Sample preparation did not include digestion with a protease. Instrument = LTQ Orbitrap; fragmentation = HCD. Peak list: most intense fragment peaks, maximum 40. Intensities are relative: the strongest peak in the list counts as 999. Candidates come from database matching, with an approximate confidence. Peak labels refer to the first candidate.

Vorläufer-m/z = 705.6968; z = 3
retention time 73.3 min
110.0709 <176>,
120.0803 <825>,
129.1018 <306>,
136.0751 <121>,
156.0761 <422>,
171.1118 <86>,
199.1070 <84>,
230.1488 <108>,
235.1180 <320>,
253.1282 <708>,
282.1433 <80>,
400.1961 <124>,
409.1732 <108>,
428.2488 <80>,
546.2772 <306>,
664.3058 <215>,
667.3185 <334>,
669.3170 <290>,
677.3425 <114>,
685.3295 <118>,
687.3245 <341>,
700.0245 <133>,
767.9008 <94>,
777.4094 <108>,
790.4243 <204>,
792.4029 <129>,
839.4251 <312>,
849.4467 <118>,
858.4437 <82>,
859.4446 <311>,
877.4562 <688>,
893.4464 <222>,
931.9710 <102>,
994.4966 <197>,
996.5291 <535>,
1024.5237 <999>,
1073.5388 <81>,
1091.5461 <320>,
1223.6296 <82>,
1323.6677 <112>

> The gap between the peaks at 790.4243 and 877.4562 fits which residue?
Gap: 87.0319 | Match: serine (S) | Residue mass: 87.0320

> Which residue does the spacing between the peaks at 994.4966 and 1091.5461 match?
With a residue mass of 97.0528, proline (P) matches the gap of 97.0495.

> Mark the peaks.
1024.5237 b8, 120.0803 F immonium, 253.1282 y2, 877.4562 b7, 996.5291 a8, 156.0761 y1, 235.1180 y2-H2O, 1091.5461 y9, 859.4446 b7-H2O, 546.2772 y9^2+, 893.4464 y7, 664.3058 y5, 790.4243 b6, 994.4966 y8, 110.0709 H immonium, 792.4029 y6, 400.1961 y3, 136.0751 Y immonium, 677.3425 b5, 1323.6677 b11, 230.1488 internal TK, 931.9710 b15^2+, 767.9008 b13-H2O^2+, 171.1118 internal PT-CO, 199.1070 internal PT, 858.4437 b14^2+, 1073.5388 y9-H2O, 428.2488 internal PTTK

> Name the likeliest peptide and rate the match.
LERMFLSFPTTKTYFPH (99%)

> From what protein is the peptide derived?
Hemoglobin subunit alpha (HBA1, P69905), residues 30 to 46; it is shared, with other genes numbering 1.

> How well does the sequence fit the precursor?
Expected m/z 705.6959; deviation +1.3 ppm.

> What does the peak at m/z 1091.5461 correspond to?
m/z 1091.5461: y9, the last 9 residues (PTTKTYFPH), charge 1+.

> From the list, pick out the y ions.
y1, y2, y3, y5, y6, y7, y8 and y9.